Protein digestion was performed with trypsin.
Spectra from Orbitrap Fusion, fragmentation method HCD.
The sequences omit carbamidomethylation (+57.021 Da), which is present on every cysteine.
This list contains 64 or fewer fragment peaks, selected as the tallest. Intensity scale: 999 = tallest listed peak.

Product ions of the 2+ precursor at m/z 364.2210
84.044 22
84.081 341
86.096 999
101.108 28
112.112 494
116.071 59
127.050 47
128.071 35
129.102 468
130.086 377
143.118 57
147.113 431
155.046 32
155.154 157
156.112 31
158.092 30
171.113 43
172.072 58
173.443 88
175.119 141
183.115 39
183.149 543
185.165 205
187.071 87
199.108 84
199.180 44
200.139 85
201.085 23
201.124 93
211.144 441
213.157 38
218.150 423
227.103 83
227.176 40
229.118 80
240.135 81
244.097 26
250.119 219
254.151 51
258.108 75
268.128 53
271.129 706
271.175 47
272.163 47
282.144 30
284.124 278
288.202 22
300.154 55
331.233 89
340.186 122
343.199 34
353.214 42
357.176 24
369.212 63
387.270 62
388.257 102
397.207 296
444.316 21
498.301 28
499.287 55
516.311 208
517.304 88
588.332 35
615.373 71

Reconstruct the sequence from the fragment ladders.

Precursor (2+) at m/z 364.2210: neutral mass 726.427 Da.

y ladder (C-terminus first), start = water + proton (19.018):
y1 147.113: +128.095 = K
y2 218.150: +71.037 = A
y3 331.233: +113.083 = L/I
y4 388.257: +57.024 = G
y5 517.304: +129.047 = E
y6 588.332: +71.028 = A
The last y ion falls 139.10 short of MH+, which corresponds to L/I with the terminal +26.02

b ladder, starting at 1.007 for a proton, read from the N-terminus:
b2 211.144: +210.137 = a gap, perhaps L/I + P
b3 340.186: +129.042 = E
b4 397.207: +57.021 = G
Remainder from the last b ion to MH+ minus water: 312.22 = maybe R + R

Assigned peptide [Delta:H(2)C(2)]-IAEGIAK, theoretical mass 726.428 Da. Telling L from I takes more than these masses.

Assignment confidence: 0.90
Peak labels: {"y1": 147.113, "y2": 218.150, "y3": 331.233, "y4": 388.257, "y5": 517.304, "y6": 588.332, "b2": 211.144, "b3": 340.186, "b4": 397.207, "y1-H2O": 129.102, "y1-NH3": 130.086, "y2-H2O": 200.139, "y2-NH3": 201.124, "y5-H2O": 499.287, "a1": 112.112, "a2": 183.149, "a4": 369.212, "GI-CO internal": 143.118, "GI internal": 171.113, "EG internal": 187.071, "AE internal": 201.085, "AEG internal": 258.108, "EGI-H2O internal": 282.144, "EGI internal": 300.154, "Imm-E-H2O": 84.044, "Imm-K-NH3": 84.081, "Imm-L/I": 86.096, "Imm-K": 101.108}